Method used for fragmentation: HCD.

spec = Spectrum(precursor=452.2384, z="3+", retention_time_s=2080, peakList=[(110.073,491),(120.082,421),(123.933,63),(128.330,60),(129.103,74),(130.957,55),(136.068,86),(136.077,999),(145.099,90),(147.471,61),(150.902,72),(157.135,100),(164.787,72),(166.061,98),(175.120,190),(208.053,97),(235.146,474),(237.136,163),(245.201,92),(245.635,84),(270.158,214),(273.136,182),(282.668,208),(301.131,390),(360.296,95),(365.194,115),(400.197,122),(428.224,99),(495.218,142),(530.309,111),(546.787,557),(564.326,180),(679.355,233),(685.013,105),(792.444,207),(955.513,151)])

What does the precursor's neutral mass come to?
Taking the proton mass 1.00728 off the m/z and then multiplying by 3 gives 1353.693 Da.

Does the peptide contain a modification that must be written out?
No reportable modification.

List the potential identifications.
YVHYIDFNKR
Confidence: 0.99
Close rivals: nothing close

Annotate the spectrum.
175.120 is y1 | 564.326 is y4 | 282.668 is y4^2 | 679.355 is y5 | 792.444 is y6 | 955.513 is y7 | 546.787 is y8^2 | 400.197 is b3 | 235.146 is a2 | 237.136 is int(VH) | 273.136 is int(HY-28) | 301.131 is int(HY) | 110.073 is imm. H | 120.082 is imm. F | 136.077 is imm. Y

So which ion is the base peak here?
Peak at m/z 136.077, assigned imm. Y: the immonium ion of tyrosine.

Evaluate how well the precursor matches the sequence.
Calculation gives m/z 452.2349, hence an error of +7.7 ppm.

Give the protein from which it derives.
Histone acetyltransferase KAT5 (KAT5, Q92993), residues 44 to 53.